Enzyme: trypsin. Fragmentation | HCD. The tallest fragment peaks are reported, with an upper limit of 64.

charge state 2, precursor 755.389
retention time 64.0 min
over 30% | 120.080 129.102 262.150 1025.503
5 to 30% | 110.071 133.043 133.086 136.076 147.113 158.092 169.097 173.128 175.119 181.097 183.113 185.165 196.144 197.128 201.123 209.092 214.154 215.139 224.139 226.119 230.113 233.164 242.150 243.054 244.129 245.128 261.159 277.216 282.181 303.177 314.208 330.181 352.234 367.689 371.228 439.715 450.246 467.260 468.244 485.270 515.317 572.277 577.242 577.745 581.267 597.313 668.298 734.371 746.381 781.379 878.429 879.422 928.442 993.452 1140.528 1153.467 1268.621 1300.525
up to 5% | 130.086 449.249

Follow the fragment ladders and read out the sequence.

With m/z 755.389 and charge 2+, the precursor has a neutral mass of 1508.763 Da.

y ions read from the C-terminal end; the starting point is water plus a proton (19.018):
y1 175.119: +156.101 = R
y2 262.150: +87.031 = S
y(n) 581.267: +319.117 = a gap (residues unknown)
y(n) 668.298: +87.031 = S
y(n) 781.379: +113.081 = L/I
y(n) 928.442: +147.063 = F
y(n) 1025.503: +97.061 = P
y(n) 1140.528: +115.025 = D
y(n) 1268.621: +128.093 = K
Delta mass, final y ion to intact peptide (MH+): 241.15 = a gap (could be L/I + Q, in either order)

b ladder, starting at 1.007 for a proton, read from the N-terminus:
b2 242.150: +241.143 = a gap (could be L/I + Q, in either order)
b4 485.270: +243.120 = a gap (could be D + K, or G + W, or R + S, in either order)

Combined: [241.143 Da]KDPFLS[319.117 Da]SR. These steps give only the mass of each gap. Read L as L or I.

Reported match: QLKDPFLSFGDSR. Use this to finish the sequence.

The gap of 241.143 is QL, calculated 241.143.
The gap of 319.117 is FGD, calculated 319.117.
Calculated mass 1508.762 Da; observed 1508.763 Da.

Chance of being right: 99%
Fragment ions: 175.119 = y1, 262.150 = y2, 581.267 = y5, 668.298 = y6, 781.379 = y7, 928.442 = y8, 1025.503 = y9, 1140.528 = y10, 1268.621 = y11, 242.150 = b2, 485.270 = b4, 158.092 = y1-NH3, 224.139 = b2-H2O, 352.234 = b3-H2O, 467.260 = b4-H2O, 468.244 = b4-NH3, 214.154 = a2, 746.381 = p-H2O²⁺, 173.128 = int LS-CO, 183.113 = int LS-H2O, 201.123 = int LS, 233.164 = int FL-CO, 244.129 = int KD, 245.128 = int PF, 261.159 = int FL, 120.080 = immonium F